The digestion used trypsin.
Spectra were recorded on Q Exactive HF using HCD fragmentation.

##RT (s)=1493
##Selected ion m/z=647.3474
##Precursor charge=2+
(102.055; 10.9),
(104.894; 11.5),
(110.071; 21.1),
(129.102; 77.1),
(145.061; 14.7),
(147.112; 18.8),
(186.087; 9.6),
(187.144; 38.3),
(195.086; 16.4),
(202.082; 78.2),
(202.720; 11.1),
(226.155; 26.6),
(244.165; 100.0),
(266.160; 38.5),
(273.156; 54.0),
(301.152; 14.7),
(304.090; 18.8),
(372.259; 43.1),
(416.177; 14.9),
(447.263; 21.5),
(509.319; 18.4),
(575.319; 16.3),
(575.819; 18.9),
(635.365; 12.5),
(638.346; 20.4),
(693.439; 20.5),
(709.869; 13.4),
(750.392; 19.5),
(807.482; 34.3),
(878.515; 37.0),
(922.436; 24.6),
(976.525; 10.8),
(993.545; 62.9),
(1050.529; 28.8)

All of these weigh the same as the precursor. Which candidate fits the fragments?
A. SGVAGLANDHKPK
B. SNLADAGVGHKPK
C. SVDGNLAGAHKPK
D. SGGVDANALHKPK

The answer is D. The b and y ion matches total 8 for A, 7 for B, 6 for C and 15 for D.

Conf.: 99%
Explained peaks:
  244.165 y2
  202.082 b3
  129.102 y1-H2O
  993.545 y9
  273.156 a4
  372.259 y3
  266.160 int. HK
  878.515 y8
  807.482 y7
  1050.529 b11
  226.155 y2-H2O
  922.436 b10
  110.071 immonium H
  693.439 y6
  638.346 prec-H2O 2+
  575.819 y11 2+ M+1
  147.112 y1
  509.319 y4
  575.319 y11 2+
  416.177 b5
  145.061 b2
  301.152 b4
  976.525 y9-NH3
  186.087 int. AN